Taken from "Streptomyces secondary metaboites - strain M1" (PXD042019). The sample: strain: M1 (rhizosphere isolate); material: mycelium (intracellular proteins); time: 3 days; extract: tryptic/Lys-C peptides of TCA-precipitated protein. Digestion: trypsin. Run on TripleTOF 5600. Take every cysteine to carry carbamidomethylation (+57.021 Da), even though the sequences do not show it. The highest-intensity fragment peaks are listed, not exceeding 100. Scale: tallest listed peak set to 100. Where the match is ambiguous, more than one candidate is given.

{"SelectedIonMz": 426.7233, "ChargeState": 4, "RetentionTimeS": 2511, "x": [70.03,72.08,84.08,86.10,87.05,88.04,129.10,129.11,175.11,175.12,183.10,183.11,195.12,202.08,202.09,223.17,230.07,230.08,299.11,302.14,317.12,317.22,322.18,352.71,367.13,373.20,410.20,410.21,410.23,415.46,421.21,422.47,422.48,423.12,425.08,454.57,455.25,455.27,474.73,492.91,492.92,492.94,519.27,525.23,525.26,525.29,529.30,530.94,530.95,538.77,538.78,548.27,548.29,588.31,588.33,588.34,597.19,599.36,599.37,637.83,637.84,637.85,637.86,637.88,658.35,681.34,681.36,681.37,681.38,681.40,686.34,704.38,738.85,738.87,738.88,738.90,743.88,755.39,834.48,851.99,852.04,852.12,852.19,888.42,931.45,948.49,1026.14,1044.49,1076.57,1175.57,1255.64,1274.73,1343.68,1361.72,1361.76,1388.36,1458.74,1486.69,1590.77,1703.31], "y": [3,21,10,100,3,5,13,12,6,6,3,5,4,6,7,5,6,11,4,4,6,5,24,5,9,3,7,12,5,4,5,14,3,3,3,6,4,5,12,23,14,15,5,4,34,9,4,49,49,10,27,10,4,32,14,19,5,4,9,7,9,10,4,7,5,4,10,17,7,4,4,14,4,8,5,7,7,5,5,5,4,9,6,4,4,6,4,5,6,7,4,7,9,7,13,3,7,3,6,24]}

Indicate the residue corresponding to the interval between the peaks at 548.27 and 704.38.
Gap: 156.11 | Match: arginine (R) | Residue mass: 156.10

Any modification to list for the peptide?
Modifications to report: none.

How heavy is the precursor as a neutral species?
With 1.00728 as the proton mass, (m/z − 1.00728) × 4 = 1702.864 Da.

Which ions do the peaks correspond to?
175.12 y(1) +R
322.18 y(2) +F
548.27 y(4) +PE
704.38 y(5) +R
410.21 y(6)++ +D
474.73 y(7)++ +E
538.78 y(8)++ +K
588.31 y(9)++ +V
637.84 y(10)++ +V
1361.72 y(11) +S
681.36 y(11)++
454.57 y(11)+++
738.88 y(12)++ +D
492.92 y(12)+++
1590.77 y(13) +N
530.94 y(13)+++
1458.74 y(12)-H2O
422.47 precursor-NH3++++
302.14 internal-DSV
72.08 immonium V
84.08 immonium K-NH3
86.10 immonium L/I

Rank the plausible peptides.
- LNDSVVKEDRPEFR (confidence 0.99)

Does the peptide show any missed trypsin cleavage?
1, located after K7.

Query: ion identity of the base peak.
m/z 86.10, ion immonium L/I, the immonium ion of leucine or isoleucine.